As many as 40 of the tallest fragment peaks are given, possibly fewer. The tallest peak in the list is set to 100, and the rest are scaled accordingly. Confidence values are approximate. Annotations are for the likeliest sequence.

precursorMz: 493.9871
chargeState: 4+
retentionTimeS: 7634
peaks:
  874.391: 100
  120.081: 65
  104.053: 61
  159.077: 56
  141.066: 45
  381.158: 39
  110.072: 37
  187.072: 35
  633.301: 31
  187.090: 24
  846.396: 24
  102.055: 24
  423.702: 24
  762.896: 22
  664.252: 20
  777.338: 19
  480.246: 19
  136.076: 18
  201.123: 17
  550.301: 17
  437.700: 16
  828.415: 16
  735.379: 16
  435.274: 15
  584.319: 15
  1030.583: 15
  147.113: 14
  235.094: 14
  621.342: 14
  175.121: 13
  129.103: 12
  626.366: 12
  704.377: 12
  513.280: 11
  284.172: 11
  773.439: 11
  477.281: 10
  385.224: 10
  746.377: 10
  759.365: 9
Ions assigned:
| m/z | ion |
|---|---|
| 147.11 | y1 |
| 284.17 | y2 |
| 385.22 | y3 |
| 513.28 | y4 |
| 626.37 | y5 |
| 773.44 | y6 |
| 1030.58 | y9 |
| 584.32 | y10^2+ |
| 762.90 | y13^2+ |
| 828.42 | y14^2+ |
| 187.07 | b2 |
| 129.10 | y1-H2O |
| 159.08 | a2 |
| 201.12 | SL internal |
| 102.06 | Imm-E |
| 104.05 | Imm-M |
| 110.07 | Imm-H |
| 120.08 | Imm-F |
Likeliest peptide: GEMMDLQ(deam)HGSLFLQTHK
Est. probability: 95%
Modifications: deamidation on Q7 | Formula: C85H133N23O27S2 | Mass error: +0.5 ppm | Intensity explained: 47% | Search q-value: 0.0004 | Protein: L-lactate dehydrogenase B chain (LDHB, P00337) | Location: 60-76 | Protein's organism: Gallus gallus | Observed mass: 1971.919 Da | Order not fixed by the main ion series: G1-E2, D5-Q7, G9-L11

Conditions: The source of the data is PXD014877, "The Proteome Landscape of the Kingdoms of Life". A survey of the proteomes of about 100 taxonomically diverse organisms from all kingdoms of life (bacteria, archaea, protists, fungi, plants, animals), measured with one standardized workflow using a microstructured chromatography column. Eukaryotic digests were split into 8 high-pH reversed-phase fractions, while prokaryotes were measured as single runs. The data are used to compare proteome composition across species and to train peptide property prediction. Sample details: organism: Gallus gallus; fraction: high-pH fraction 7. Enzyme: trypsin. The instrument was Q Exactive, and the fragmentation method was HCD.